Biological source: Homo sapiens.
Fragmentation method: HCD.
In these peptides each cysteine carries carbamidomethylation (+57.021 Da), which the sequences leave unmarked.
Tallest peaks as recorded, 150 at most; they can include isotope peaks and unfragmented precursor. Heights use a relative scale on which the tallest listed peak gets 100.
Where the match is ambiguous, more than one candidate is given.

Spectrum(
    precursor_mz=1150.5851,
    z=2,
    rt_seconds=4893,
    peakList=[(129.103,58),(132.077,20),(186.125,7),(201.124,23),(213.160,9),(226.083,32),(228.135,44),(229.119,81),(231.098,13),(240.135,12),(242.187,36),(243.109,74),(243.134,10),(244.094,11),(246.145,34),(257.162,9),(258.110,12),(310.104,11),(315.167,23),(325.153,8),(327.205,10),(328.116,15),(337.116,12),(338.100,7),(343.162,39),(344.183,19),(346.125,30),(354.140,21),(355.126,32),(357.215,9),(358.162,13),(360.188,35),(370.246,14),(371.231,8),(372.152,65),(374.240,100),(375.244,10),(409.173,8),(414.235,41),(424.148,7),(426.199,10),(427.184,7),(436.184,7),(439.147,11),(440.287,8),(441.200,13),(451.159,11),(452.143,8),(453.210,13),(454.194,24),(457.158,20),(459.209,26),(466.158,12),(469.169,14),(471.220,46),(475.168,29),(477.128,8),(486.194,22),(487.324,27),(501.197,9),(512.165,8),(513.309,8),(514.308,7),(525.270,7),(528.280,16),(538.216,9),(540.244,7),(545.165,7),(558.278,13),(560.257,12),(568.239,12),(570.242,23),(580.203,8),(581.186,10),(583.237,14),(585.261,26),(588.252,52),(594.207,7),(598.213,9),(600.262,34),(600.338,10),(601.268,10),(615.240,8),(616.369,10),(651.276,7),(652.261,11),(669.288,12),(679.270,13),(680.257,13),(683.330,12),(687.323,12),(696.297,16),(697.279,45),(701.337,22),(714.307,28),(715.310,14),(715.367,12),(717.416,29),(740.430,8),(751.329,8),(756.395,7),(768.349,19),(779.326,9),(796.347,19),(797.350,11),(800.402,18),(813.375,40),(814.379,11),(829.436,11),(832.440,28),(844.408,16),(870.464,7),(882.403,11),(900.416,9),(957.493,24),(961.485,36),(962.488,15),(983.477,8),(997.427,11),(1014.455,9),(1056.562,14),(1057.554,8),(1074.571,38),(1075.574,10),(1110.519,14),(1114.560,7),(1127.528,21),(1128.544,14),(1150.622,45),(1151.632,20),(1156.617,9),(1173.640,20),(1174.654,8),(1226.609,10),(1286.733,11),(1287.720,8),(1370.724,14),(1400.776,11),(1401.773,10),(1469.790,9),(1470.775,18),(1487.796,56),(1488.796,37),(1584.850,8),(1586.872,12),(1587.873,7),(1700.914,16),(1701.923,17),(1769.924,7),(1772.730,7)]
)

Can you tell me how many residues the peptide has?
20 residues in total.

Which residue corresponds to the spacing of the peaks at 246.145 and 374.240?
The spacing comes out at 128.095. That corresponds to lysine (K), residue mass 128.095.

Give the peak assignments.
- 374.240: y3
- 229.119: b2
- 243.109: NQ internal
- 372.152: ENQ internal
- 1487.796: y13
- 471.220: b4
- 697.279: b6-17
- 228.135: y2-18
- 414.235: VSNL internal
- 813.375: b7
- 343.162: b3
- 1074.571: y9
- 1488.796: y13 13C
- 242.187: LK internal
- 961.485: y8
- 600.262: b5
- 246.145: y2
- 226.083: EN-18 internal
- 346.125: EDT internal
- 475.168: EDTE internal
- 717.416: y6
- 832.440: y7
- 714.307: b6
- 487.324: y4
- 459.209: IEDT internal
- 454.194: b4-17
- 315.167: a3
- 201.124: a2
- 486.194: NQEN internal
- 1127.528: b10
- 354.140: ENQ-18 internal
- 1173.640: y10
- 344.183: TEL internal
- 796.347: b7-17
- 1470.775: y13-17
- 1701.923: y15 13C
- 1700.914: y15
- 696.297: b6-18
- 962.488: y8 13C
- 328.116: EDT-18 internal
- 370.246: LKQ internal
- 1056.562: y9-18
- 583.237: b5-17
- 715.310: b6 13C
- 1110.519: b10-17
- 453.210: b4-18
- 231.098: TE internal
- 358.162: IED internal
- 258.110: QE internal
- 1586.872: y14
- 244.094: EN internal
- 882.403: b8-18
- 814.379: b7 13C
- 1286.733: y11
- 1400.776: y12
- 997.427: b9-17
- 797.350: b7-17 13C
- 243.134: IE internal
- 1075.574: y9 13C
- 1401.773: y12 13C
- 601.268: b5 13C
- 375.244: y3 13C
- 1226.609: b11
- 327.205: NLV internal
- 616.369: y5
- 1156.617: y10-17
- 1014.455: b9
- 501.197: ENQE internal
- 357.215: y3-17
- 213.160: LV internal
- 900.416: b8
- 257.162: KQ internal
- 1469.790: y13-18
- 325.153: b3-18
- 371.231: ELK internal
- 1174.654: y10 13C
- 440.287: NLVI internal
- 1587.873: y14 13C

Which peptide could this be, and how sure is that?
* VENQENVSNLVIEDTELKQV: high, 99%

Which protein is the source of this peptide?
Adenylyl cyclase-associated protein 1 (CAP1, Q01518), residues 331 to 350.

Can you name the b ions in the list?
b2, b3, b4, b5, b6, b7, b8, b9, b10 and b11.